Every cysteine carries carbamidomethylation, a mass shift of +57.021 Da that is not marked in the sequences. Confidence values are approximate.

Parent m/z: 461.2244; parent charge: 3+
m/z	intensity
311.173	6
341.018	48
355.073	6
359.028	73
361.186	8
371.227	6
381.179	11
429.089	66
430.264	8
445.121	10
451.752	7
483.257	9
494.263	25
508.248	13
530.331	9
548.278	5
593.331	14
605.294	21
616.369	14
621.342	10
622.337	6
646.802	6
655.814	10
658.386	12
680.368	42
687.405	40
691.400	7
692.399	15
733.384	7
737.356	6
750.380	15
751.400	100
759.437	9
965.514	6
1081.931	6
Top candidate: ATDESKELFEGR (very strong)
Elemental formula: C58H92N16O23 | Theoretical neutral mass: 1380.6521 Da | Error: -0.5 ppm | Explained intensity: 16% | Cleavages seen: 7 of 11 | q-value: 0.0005 | Protein: Catalase-peroxidase 1 (katG1, Q7A978) | Residues: 655-666 | Stretches of unproven order: D3-E4, S5-K6, E10-R12
Peak assignments: 605.294 (y10++); 750.380 (y6+); 508.248 (y4+); 655.814 (y11++); 621.342 (y5+); 483.257 (y8++); 361.186 (y3+); 965.514 (y8+); 646.802 (y11-H2O++); 311.173 (y5++)

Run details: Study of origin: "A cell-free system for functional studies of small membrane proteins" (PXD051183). In terms of species, the sample is from Escherichia coli. The sample: extract: anti-FLAG magnetic bead pull-down. The proteins had been digested by trypsin. Acquired on Orbitrap Exploris 480.